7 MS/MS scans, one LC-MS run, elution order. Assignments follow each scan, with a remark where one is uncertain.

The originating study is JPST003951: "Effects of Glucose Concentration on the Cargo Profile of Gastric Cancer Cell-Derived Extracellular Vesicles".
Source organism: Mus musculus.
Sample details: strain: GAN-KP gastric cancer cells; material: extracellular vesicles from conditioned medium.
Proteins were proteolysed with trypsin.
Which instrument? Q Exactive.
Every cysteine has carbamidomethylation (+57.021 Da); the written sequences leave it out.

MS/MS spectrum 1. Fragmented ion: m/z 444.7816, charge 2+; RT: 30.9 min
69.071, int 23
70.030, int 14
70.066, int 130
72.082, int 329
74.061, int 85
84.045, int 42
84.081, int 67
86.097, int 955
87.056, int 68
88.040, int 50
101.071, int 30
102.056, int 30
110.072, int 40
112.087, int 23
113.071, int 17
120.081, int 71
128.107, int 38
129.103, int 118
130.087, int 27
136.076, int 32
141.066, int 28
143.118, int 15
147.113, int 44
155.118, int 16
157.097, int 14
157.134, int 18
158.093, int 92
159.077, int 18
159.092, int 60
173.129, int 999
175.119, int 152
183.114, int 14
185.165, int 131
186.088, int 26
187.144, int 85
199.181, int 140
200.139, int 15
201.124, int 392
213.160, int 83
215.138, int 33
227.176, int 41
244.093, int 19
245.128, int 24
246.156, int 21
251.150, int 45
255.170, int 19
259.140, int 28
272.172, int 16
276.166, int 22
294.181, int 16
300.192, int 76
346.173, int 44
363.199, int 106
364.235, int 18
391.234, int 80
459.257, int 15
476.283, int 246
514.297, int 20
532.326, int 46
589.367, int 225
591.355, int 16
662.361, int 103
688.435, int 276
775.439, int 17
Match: SIVLLSTR
Probability: 99%
Matched peaks: y1 175.12, y2 276.17, y3 363.20, y4 476.28, y5 589.37, y6 688.44, b2 201.12, b3 300.19, y1-17 158.09, y2-17 259.14, y3-17 346.17, y4-17 459.26, b2-18 183.11, a2 173.13, internal IV-28 185.17, internal LL-28 199.18, internal IV 213.16, internal LL 227.18, immonium V 72.08, immonium T 74.06, immonium L/I 86.10, immonium R-17 112.09

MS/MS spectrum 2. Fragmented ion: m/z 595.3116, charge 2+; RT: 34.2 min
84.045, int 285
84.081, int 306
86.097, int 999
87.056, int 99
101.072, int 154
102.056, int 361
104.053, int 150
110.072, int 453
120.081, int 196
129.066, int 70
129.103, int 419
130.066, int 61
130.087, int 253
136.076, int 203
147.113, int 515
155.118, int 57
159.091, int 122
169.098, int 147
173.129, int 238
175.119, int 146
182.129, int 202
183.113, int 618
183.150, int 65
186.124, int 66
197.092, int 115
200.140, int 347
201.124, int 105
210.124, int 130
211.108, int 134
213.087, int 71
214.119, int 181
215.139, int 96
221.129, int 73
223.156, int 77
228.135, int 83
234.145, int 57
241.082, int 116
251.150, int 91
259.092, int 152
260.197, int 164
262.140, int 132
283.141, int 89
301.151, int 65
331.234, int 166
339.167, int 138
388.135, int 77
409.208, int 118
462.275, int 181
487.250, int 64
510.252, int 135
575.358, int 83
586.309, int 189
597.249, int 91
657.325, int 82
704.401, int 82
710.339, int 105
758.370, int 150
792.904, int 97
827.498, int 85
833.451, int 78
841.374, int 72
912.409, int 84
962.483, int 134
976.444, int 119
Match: QVEEEIMALK
Probability: 99%
Matched peaks: y1 147.11, y2 260.20, y3 331.23, y4 462.28, y5 575.36, y6 704.40, y7 833.45, y8 962.48, b2 228.14, y1-18 129.10, y1-17 130.09, b2-18 210.12, b2-17 211.11, b3-18 339.17, b5-18 597.25, b6-18 710.34, b7-18 841.37, b8-18 912.41, a1 101.07, a2 200.14, precursor-18^2+ 586.31, internal EE-18 241.08, internal EE 259.09, internal EEE 388.14, immonium E-18 84.05, immonium K-17 84.08, immonium L/I 86.10, immonium E 102.06, immonium M 104.05

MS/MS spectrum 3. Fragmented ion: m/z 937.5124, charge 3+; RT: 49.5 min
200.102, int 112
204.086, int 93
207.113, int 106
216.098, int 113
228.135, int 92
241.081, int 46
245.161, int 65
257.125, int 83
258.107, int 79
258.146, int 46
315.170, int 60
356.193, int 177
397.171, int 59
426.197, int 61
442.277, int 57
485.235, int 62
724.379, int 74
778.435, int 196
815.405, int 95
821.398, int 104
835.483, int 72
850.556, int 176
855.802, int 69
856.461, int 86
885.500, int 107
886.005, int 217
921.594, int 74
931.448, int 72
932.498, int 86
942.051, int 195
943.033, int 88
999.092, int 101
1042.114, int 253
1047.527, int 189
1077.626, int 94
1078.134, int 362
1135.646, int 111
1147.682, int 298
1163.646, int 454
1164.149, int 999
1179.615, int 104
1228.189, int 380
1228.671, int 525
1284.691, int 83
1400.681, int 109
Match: VGAQEGDASILTIHRDPEAPLVVPGLR
Probability: 90%
Matched peaks: y4 442.28, y8 850.56, y9 921.59, y11 1147.68, y14^2+ 778.44, y16^2+ 885.50, y17^2+ 942.05, y19^2+ 1042.11, y20^2+ 1077.63, y22^2+ 1163.65, y23^2+ 1228.19, b3 228.14, b4 356.19, b5 485.24, internal GAQ 257.13, y16^2+ iso1 886.01, y22^2+ iso1 1164.15

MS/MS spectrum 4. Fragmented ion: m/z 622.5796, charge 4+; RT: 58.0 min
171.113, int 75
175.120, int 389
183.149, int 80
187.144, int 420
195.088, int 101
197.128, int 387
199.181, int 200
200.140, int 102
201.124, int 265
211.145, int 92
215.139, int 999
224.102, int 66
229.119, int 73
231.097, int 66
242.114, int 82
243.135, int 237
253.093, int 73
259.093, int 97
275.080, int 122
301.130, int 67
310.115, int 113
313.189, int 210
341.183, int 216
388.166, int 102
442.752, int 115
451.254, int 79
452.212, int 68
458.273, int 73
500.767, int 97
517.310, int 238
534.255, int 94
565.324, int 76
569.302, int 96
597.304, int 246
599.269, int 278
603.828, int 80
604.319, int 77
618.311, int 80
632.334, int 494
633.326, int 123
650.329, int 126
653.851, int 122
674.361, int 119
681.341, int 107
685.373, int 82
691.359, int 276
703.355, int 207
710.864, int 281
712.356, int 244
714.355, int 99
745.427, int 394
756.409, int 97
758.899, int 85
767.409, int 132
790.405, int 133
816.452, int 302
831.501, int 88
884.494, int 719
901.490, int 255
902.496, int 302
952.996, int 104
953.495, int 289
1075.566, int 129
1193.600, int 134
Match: ELPSGVEELLNLGHDPLADRGQK
Probability: 90%
Matched peaks: y6 674.36, y8 884.49, y8^2+ 442.75, y11 1193.60, y11^2+ 597.30, y12^2+ 653.85, y13^2+ 710.86, y14^2+ 767.41, y17^2+ 953.00, b2 243.14, b7 712.36, y14-17^2+ 758.90, a2 215.14, precursor-17^4+ 618.31, internal PSG-18 224.10, internal PSG 242.11, internal GHD 310.12, internal PSGV 341.18, internal PSGVEE 599.27

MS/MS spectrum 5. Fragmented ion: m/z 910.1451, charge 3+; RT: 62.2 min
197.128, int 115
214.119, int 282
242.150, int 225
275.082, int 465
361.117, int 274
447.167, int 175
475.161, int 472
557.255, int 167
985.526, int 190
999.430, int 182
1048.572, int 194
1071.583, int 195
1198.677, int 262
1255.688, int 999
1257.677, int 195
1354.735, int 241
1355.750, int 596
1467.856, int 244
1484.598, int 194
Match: GGCEAIVDTGTSLLVGPVEEVKELQK
Probability: 60%
Matched peaks: y10 1198.68, y11 1255.69, y12 1354.74, y13 1467.86, b3 275.08, b5 475.16, y8-17 985.53, a5 447.17, internal PV 197.13, internal LQ 242.15, internal CEA 361.12

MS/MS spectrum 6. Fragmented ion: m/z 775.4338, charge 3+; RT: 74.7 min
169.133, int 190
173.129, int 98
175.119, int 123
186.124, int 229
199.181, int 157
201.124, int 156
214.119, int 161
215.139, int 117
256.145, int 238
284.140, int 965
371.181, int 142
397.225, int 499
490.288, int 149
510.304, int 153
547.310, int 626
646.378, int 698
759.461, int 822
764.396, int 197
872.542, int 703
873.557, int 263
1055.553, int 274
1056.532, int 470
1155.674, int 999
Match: LGPVTETETQLPWILVGETLK
Probability: 90%
Matched peaks: y4 490.29, y5 547.31, y6 646.38, y7 759.46, y8 872.54, y10 1155.67, b10 1056.53, internal VT-28 173.13, internal VT 201.12, internal TL 215.14, internal PW-28 256.15, internal PW 284.14, internal LPW 397.23

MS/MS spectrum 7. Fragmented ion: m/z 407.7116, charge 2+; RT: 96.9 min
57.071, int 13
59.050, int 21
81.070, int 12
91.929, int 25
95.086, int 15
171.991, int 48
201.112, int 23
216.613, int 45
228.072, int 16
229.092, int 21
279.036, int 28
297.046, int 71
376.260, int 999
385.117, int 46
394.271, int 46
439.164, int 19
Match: unassigned